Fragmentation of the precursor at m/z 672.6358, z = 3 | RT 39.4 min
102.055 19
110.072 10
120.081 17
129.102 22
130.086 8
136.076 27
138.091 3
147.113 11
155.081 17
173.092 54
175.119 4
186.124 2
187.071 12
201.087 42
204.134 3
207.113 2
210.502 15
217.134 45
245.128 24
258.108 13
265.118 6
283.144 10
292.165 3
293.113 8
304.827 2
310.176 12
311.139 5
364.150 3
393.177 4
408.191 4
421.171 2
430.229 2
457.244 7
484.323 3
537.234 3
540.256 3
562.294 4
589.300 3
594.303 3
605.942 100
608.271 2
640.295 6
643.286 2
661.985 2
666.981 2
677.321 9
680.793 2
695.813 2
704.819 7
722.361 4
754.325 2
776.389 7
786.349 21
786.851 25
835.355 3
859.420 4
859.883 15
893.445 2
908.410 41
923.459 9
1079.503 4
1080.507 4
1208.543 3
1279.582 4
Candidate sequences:
#1 AEPFYEAEGYHQHFYK: high, 99%
Mods: none; Theoretical neutral mass: 2014.8850 Da; Mass error: +0.3 ppm; Cleavages seen: 13 of 15; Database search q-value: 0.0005; Source protein: Peptide methionine sulfoxide reductase MsrA (msrA, P54154); Location: 136-151; Organism: Bacillus subtilis; Neutral mass: 2014.886 Da
Ion assignments: 102.06 imm. E, 110.07 imm. H, 120.08 imm. F, 129.10 y1-H2O, 130.09 y1-NH3, 136.08 imm. Y, 147.11 y1, 173.09 a2, 187.07 internal EG, 201.09 b2, 217.13 internal PF-CO, 245.13 internal PF, 258.11 internal AEG, 265.12 internal YE-CO, 283.14 internal FY-CO, 292.17 y2-H2O, 293.11 internal YE, 310.18 y2, 311.14 internal FY, 364.15 internal YEA, 408.19 internal PFY, 421.17 internal AEGY, 457.24 y3, 537.23 internal EPFY, 540.26 y8^2, 594.30 y4, 605.94 y14^3, 608.27 b5, 640.30 y10^2, 695.81 y11-H2O^2, 704.82 y11^2, 722.36 y5, 786.35 y12^2, 786.85 y12^2 iso1, 859.42 y6, 859.88 y13^2, 908.41 y14^2, 1079.50 y8, 1080.51 y8 iso1, 1208.54 y9, 1279.58 y10

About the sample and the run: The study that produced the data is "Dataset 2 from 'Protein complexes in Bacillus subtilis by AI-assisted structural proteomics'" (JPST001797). Derived from Bacillus subtilis subsp. subtilis str. 168. Whole-cell crosslinking mass spectrometry maps protein-protein interactions in Bacillus subtilis. Cells were crosslinked in suspension with the cleavable crosslinker DSSO, lysed, and this dataset covers the cell debris (insoluble) proteome, digested, enriched and fractionated by strong cation exchange and peptide size exclusion chromatography. Interactions were used to validate AlphaFold-Multimer structural models. Experimental condition: strain: 168; material: cell debris (insoluble fraction); treatment: in-cell crosslinking with DSSO; fraction: SCX 14. For digestion, trypsin was used. Analysis was carried out on Q Exactive HF.